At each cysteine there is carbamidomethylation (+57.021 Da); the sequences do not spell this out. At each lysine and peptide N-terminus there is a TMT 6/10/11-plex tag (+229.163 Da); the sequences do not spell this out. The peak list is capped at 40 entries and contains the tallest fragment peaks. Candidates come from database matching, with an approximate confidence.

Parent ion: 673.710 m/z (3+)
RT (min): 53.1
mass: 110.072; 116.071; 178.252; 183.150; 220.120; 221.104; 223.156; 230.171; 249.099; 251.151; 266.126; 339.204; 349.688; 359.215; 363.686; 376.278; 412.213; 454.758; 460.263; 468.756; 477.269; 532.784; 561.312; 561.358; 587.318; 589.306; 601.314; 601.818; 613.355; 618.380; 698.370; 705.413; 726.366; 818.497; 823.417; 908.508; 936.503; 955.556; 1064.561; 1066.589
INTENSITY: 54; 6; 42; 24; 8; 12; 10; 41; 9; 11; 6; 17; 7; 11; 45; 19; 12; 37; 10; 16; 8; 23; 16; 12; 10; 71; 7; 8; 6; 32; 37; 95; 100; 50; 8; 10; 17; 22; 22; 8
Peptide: ETEHPIQHLSGGQK
Conf.: 99%
Other contenders: none
Elemental formula: C82[13C]8H145N23[15N]2O27
Monoisotopic mass: 2018.0951 Da
Bond coverage: 12 of 13
Protein match: ABC transporter related (Dhaf_2470, B8FU84)
Location: 149-162
Precursor neutral mass: 2018.108 Da
Residues the ladder does not order: G12-Q13
Fragment annotation:
110.072  immonium H
223.156  int HL-CO
230.171  tag ion
251.151  int HL
266.126  int QH
339.204  int PIQ
359.215  b1
363.686  b4++
376.278  y1
412.213  b5++
460.263  b2
468.756  b6++
532.784  b7++
561.312  a3
561.358  y3
589.306  b3
601.314  b8++
601.818  b8++ isotope
618.380  y4
698.370  a4
705.413  y5
726.366  b4
818.497  y6
823.417  b5
908.508  a6
936.503  b6
955.556  y7
1064.561  b7
1066.589  y8-NH3

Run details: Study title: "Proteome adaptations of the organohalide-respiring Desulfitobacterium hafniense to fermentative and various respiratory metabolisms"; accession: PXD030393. Organism(s): Desulfitobacterium hafniense DCB-2. Sample conditions: strain: DCB-2; material: cells; extract: OFF-Gel peptide fraction; fraction: 07. For digestion, trypsin was used. Spectra were acquired by HCD fragmentation; the instrument was Orbitrap Fusion Lumos.